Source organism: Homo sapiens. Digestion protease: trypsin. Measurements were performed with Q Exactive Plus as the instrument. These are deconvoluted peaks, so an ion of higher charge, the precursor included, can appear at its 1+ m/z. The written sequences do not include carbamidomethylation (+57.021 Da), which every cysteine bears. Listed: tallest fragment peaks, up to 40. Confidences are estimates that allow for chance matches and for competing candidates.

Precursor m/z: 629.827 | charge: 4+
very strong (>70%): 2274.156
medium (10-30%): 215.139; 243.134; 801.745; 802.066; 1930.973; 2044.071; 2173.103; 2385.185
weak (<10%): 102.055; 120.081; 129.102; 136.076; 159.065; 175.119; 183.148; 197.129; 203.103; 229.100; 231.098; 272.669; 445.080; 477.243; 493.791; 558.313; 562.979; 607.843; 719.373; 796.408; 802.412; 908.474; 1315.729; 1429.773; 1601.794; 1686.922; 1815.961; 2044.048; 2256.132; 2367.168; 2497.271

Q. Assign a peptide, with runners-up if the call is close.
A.
* LETELDEEKNTVELLTDRVNR | 0.99

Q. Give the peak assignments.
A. 2274.16: y19, 2044.07: y17, 1930.97: y16, 215.14: a2, 2173.10: y18, 243.13: b2, 801.75: y20^3, 2385.19: y20-18, 2256.13: y19-18, 1429.77: y12, 231.10: int(ET), 272.67: y4^2, 558.31: y9^2, 102.06: immonium E, 908.47: y15^2, 203.10: int(ET-28), 1686.92: y14, 1315.73: y11, 175.12: y1, 1815.96: y15, 493.79: y8^2, 562.98: y14^3, 607.84: y10^2

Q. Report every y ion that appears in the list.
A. y1, y4, y8, y9, y10, y11, y12, y14, y15, y16, y17, y18, y19 and y20.

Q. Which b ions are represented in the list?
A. b2.

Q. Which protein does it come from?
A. Cingulin (CGN, Q9P2M7), residues 974 to 994.

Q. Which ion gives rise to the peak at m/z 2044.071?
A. m/z 2044.071 is labelled y17, which refers to the last 17 residues (LDEEKNTVELLTDRVNR), charge 1+.